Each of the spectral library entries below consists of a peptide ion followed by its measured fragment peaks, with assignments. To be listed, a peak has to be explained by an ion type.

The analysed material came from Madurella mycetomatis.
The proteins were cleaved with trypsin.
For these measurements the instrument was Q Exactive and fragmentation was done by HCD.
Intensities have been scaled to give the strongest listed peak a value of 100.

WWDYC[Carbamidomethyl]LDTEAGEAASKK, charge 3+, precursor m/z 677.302
147.11 12 y(1)
159.09 100 imm. W
187.07 14 int(GE)
201.09 12 int(EA)
216.13 34 int(SK)
258.11 22 int(EAG)
275.21 18 y(2)
302.11 15 int(WD)
324.10 14 int(YC[Carbamidomethyl])
345.17 20 a(2)
362.24 34 y(3)
373.17 13 b(2)
389.15 26 int(C[Carbamidomethyl]LD)
433.28 32 y(4)
439.13 19 int(DYC[Carbamidomethyl])
488.19 22 b(3)
504.31 47 y(5)
651.25 12 b(4)
690.38 50 y(7)
761.41 54 y(8)
890.45 19 y(9)
991.50 34 y(10)
1106.54 34 y(11)
1219.61 19 y(12)
Assignment confidence: very strong

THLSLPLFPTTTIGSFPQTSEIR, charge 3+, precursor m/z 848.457
171.11 16 int(IG)
175.12 23 y(1)
211.14 12 int(LP)
226.12 29 int(PQ)
239.11 39 b(2)
288.20 22 y(2)
352.20 26 b(3)
421.22 16 b(4)-H2O
439.23 12 b(4)
534.31 28 b(5)-H2O
552.31 30 b(5)
605.32 13 y(5)
762.45 21 b(7)
830.44 93 y(7)
891.51 15 b(8)-H2O
909.52 45 b(8)
1064.54 29 y(9)
1121.56 100 y(10)
1234.64 26 y(11)
Assignment confidence: very strong